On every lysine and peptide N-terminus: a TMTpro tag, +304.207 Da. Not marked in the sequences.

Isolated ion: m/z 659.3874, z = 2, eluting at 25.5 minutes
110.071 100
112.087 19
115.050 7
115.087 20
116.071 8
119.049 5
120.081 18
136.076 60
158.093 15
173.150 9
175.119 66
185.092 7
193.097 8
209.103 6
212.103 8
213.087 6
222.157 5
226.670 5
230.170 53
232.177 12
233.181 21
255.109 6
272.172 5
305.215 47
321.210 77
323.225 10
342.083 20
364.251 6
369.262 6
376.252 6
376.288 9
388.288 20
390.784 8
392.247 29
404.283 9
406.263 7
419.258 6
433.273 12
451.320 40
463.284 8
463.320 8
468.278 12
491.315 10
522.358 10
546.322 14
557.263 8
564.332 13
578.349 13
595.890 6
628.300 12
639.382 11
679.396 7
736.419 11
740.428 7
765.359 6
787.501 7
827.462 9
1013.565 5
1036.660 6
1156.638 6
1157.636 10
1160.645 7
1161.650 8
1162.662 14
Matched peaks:
| m/z | ion |
|---|---|
| 451.320 | y1 +K |
| 639.382 | y3 +GM |
| 740.428 | y4 +T |
| 827.462 | y5 +S |
| 392.247 | b1 +S |
| 491.315 | b2 +V |
| 578.349 | b3 +S |
| 679.396 | b4 +T |
| 736.419 | b5 +G |
| 364.251 | a1 |
| 463.320 | a2 |
| 305.215 | cleaved tag |
Proposed peptides:
  SVSTGMK (fairly confident, 90%)
Elemental formula: C44[13C]14H102N10[15N]4O17S; Error: -1.3 ppm; Intensity explained: 19%; Backbone bonds with an ion: 6 of 6; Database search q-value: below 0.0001; Protein: AT-rich interactive domain-containing protein 4B (ARID4B, Q4LE39); Protein positions: 1172-1178; Species: Homo sapiens; Measured neutral mass: 1316.760 Da; Order not shown by the fragments: none

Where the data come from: The biological material was derived from Homo sapiens. Recorded for this sample: strain: LNCaP; material: nuclear lysate. The peptides come from proteins digested with trypsin. Tandem mass spectra were obtained on Orbitrap Exploris 480 by means of HCD fragmentation.